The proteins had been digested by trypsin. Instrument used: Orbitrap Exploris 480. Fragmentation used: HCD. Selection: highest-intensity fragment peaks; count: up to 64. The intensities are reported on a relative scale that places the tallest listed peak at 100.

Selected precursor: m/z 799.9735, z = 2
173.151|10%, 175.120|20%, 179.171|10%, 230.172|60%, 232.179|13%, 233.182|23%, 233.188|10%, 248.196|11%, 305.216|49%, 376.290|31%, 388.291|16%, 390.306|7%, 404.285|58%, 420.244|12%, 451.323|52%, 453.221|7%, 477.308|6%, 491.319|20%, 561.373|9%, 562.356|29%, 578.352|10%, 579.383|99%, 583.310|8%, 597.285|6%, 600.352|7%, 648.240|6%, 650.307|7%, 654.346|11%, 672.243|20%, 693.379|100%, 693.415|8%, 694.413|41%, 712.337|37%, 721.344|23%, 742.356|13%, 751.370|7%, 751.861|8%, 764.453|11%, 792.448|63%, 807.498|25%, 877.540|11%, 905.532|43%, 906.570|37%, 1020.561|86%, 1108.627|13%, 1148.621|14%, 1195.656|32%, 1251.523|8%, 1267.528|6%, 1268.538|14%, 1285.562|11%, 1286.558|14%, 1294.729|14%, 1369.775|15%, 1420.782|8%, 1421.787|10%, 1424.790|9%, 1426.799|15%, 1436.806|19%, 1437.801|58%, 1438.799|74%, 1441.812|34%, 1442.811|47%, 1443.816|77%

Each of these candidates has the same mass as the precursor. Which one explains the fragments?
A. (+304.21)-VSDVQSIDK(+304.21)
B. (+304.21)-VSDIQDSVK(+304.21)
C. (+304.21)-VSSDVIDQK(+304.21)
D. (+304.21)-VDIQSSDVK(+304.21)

Best fit: C
Matched b and y ion counts: 6 for A, 6 for B, 15 for C and 5 for D.

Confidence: 0.99
Marked peaks: 305.22 = intact tag; 376.29 = a1; 404.29 = b1; 451.32 = y1; 491.32 = b2; 561.37 = y2-H2O; 562.36 = y2-NH3; 578.35 = b3; 579.38 = y2; 693.38 = b4; 694.41 = y3; 764.45 = a5; 792.45 = b5; 807.50 = y4; 877.54 = a6; 905.53 = b6; 906.57 = y5; 1020.56 = b7; 1108.63 = y7; 1148.62 = b8; 1195.66 = y8